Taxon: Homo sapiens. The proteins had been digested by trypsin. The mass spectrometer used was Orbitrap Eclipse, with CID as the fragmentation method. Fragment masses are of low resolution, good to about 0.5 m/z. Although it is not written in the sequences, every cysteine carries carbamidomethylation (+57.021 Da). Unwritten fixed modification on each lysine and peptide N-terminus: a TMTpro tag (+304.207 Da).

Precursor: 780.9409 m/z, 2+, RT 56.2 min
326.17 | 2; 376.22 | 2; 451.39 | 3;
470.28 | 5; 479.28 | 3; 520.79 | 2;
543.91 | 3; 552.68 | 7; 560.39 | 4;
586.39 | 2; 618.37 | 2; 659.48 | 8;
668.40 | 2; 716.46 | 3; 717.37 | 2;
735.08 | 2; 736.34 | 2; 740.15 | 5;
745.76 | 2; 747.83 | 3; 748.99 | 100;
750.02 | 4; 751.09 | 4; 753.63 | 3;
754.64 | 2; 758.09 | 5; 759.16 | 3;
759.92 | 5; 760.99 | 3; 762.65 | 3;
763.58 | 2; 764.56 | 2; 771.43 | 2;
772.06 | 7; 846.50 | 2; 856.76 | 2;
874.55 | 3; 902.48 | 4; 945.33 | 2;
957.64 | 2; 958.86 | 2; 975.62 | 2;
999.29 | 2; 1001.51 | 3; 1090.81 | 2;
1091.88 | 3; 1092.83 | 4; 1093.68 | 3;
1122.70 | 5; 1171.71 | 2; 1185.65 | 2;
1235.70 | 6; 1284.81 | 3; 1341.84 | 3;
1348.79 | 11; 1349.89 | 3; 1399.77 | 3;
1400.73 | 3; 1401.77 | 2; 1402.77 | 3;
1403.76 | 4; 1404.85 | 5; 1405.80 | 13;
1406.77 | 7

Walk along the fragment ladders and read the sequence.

The 2+ precursor ion, m/z 780.9409, has neutral mass 1559.867 Da.

The y ladder begins at 19.018 (water plus a proton) and is read from the C-terminus:
y ion 326.17: +307.15 = perhaps C(+57.02) + F, or C(+57.02) + M(+15.99) (order unknown)
y ion 586.39: +260.22 = perhaps E + M, or F + L/I, or L/I + M(+15.99), or P + Y (order unknown)
y ion 902.48: +316.09 = perhaps C(+57.02) + R (order unknown)
y ion 1001.51: +99.03 = V
y ion 1185.65: +184.14 = perhaps A + L/I, or P + S (order unknown)
Step from the last y ion to MH+: 375.22 = A with the terminal +304.21

b ladder, starting at 1.007 for a proton, read from the N-terminus:
b1 376.22: +375.21 = A with the terminal +304.21
b3 560.39: +184.17 = perhaps A + L/I, or P + S (order unknown)
b4 659.48: +99.09 = V
b5 716.46: +56.98 = G
b7 874.55: +158.09 = perhaps A + S, or G + T (order unknown)
b8 975.62: +101.07 = T
b9 1122.70: +147.08 = maybe F, or M(+15.99)
b10 1235.70: +113.00 = L/I
b11 1348.79: +113.09 = L/I
b12 1405.80: +57.01 = G
Whole peptide (MH+, less water) minus the last b ion: 137.06 = H

Reading, N- to C-terminus: A(184.17 Da)VG(158.09 Da)T(147.08 Da)LLGH (unresolved stretches are given as masses). L is written for L/I.

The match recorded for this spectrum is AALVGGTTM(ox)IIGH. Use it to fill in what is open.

The gap of 184.17 is AL, calculated 184.121.
The gap of 158.09 is GT, calculated 158.069.
The gap of 147.08 is M(ox), calculated 147.035.
Calculated mass 1559.867 Da; observed 1559.867 Da.

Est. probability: 0.99
Peak identities: 326.17 is y3 | 376.22 is b1 | 560.39 is b3 | 586.39 is y5 | 659.48 is b4 | 716.46 is b5 | 772.06 is prec-18(2+) | 874.55 is b7 | 902.48 is y9 | 957.64 is b8-18 | 975.62 is b8 | 1001.51 is y10 | 1122.70 is b9 | 1185.65 is y12 | 1235.70 is b10 | 1348.79 is b11 | 1349.89 is b11 isotope | 1405.80 is b12 | 1406.77 is b12 isotope